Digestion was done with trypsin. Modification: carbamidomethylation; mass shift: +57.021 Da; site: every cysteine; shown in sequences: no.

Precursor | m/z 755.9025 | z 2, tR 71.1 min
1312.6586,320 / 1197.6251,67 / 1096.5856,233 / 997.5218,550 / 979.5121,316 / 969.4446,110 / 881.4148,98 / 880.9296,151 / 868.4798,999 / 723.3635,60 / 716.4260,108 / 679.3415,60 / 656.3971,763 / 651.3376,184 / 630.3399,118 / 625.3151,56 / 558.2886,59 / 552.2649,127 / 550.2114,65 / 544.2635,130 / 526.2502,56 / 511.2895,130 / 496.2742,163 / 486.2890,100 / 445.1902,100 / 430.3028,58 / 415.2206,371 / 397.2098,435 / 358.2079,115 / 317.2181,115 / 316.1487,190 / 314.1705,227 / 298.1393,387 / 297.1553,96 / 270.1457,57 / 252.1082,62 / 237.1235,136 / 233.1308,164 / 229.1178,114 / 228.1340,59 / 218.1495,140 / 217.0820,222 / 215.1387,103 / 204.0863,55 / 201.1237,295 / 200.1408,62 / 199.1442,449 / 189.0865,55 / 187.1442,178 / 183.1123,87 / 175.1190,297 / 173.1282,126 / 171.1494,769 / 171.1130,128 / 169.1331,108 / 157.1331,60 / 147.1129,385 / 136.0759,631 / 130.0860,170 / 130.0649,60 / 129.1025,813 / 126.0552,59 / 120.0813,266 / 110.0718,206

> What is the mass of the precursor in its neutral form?
(m/z − 1.00728) × 2 = 1509.790 Da.

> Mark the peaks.
- y1 +K, 147.11
- y2 +A, 218.15
- y3 +V, 317.22
- y4 +L, 430.30
- y6 +PE, 656.40
- y8 +PD, 868.48
- y9 +E, 997.52
- y10 +V, 1096.59
- y11 +T, 1197.63
- y12 +D, 1312.66
- b2 +VV, 199.14
- b3 +D, 314.17
- b4 +T, 415.22
- y1-H2O, 129.10
- y1-NH3, 130.09
- y2-H2O, 200.14
- y2-NH3, 201.12
- y9-H2O, 979.51
- b4-H2O, 397.21
- b5-H2O, 496.27
- b6-H2O, 625.32
- a2, 171.15
- internal VA, 171.11
- internal DT-CO, 189.09
- internal DT, 217.08
- internal VE, 229.12
- internal VDT-H2O, 298.14
- internal VDT, 316.15
- internal DTVE, 445.19
- internal PDPEL, 552.26
- internal PDPELV, 651.34

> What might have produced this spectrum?
* VVDTVEPDPELVAK (0.99)

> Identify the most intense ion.
m/z 868.4798 is y8: the last 8 residues (PDPELVAK), charge 1+.

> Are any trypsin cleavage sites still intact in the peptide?
The peptide contains none.